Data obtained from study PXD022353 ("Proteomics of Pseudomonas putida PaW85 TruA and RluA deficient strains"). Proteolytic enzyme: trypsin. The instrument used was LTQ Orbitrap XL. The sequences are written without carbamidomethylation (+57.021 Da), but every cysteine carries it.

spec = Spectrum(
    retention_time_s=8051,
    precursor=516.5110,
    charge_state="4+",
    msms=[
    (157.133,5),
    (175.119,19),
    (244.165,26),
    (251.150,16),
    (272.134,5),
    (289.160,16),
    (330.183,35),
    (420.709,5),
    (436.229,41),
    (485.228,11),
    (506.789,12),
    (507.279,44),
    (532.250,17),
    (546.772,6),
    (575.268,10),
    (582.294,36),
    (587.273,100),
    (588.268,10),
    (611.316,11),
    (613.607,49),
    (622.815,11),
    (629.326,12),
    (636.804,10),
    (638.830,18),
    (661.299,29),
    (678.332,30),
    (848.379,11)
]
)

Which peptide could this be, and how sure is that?
LHIHSHDEFGVLGNAFNR, probability 0.99

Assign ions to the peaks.
175.119 → y1+
251.150 → b2+
272.134 → y2-NH3+
289.160 → y2+
420.709 → b7++
436.229 → y3+
485.228 → b8++
587.273 → b10++
636.804 → b11++
661.299 → y6-NH3+
678.332 → y6+

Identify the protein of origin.
Methyl-accepting chemotaxis protein McpG (mcpG, Q88N45), residues 320 to 337.

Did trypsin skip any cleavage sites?
Missed cleavages: none.

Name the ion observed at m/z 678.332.
m/z 678.332 is due to y6+, that is, the last 6 residues (GNAFNR), charge 1+.